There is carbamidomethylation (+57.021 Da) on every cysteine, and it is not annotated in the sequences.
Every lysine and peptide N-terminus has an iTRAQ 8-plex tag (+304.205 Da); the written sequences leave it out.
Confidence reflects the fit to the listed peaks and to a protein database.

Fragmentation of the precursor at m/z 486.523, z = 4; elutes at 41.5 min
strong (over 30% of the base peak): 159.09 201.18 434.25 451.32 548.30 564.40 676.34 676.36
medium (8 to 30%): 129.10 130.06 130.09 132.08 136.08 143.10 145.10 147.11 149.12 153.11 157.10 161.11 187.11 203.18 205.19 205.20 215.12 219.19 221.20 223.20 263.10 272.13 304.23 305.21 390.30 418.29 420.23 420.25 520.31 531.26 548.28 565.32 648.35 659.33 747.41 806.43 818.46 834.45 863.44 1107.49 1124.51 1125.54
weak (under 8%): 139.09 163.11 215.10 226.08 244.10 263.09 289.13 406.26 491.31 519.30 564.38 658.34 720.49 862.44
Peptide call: ENQWFDVGVIK
Conf.: confident
Next best: -
Formula: C76[13C]14H139N21[15N]2O24; Calculated monoisotopic mass: 1942.0774 Da; Cleavages seen: 8 of 10; Protein match: Fibronectin type-III domain-containing protein (HCFC1, A0ABI7VWJ8); Protein positions: 1813-1823; Species: Felis catus; Neutral mass: 1942.063 Da
Peak labels:
451.32  y1
564.40  y2
720.49  y4
434.25  b1
548.30  b2
676.36  b3
862.44  b4
1124.51  b6
531.26  b2-NH3
658.34  b3-H2O
659.33  b3-NH3
1107.49  b6-NH3
406.26  a1
520.31  a2
129.10  internal-VG-CO
157.10  internal-VG
187.11  internal-DV-CO
215.10  internal-DV
263.10  internal-FD
159.09  Imm-W

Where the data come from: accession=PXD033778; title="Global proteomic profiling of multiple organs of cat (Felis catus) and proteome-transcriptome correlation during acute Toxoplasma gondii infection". The sample was obtained from Felis catus. Experimental condition: time: 7 days post-infection. The digest was prepared with trypsin. The measurements were made on TripleTOF 5600.